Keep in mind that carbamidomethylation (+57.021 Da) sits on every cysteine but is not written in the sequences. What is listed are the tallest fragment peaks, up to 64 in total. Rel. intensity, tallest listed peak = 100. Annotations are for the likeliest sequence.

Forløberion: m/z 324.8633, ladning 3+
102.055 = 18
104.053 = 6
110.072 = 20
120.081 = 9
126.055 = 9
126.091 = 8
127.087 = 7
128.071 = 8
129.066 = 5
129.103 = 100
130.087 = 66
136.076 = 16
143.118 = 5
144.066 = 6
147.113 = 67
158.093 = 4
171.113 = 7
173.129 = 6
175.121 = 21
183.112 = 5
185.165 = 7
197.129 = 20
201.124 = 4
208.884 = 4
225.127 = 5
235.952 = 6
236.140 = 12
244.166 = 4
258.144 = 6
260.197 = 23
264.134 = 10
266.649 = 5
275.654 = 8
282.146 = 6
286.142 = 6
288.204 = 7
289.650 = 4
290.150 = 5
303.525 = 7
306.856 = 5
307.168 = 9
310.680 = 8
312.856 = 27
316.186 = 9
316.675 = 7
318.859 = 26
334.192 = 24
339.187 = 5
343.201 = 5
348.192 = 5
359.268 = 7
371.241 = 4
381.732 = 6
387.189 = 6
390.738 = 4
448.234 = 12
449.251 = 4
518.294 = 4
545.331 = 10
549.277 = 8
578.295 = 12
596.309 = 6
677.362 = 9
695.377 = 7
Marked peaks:
y1 +K: 147.113
y2 +I: 260.197
y3 +V: 359.268
y5 +GE: 545.331
y1-H2O: 129.103
y1-NH3: 130.087
y4-NH3²⁺: 236.140
b2-H2O: 282.146
b5-H2O: 596.309
b6-H2O: 695.377
b6-H2O²⁺: 348.192
a1: 144.066
precursor-H2O³⁺: 318.859
int. GEV: 286.142
Imm-E: 102.055
Match: [Acetyl]-EKKGEVIK (prob. 0.75)

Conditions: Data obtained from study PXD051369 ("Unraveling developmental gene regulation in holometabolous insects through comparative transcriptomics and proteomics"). Source organism: Bombyx mori. Sample details: material: whole animal; time: pupa, day 3 post-pupation; stage: pupa. The enzyme used for digestion was trypsin. Precursors were fragmented using HCD; instrument: Orbitrap Exploris 480.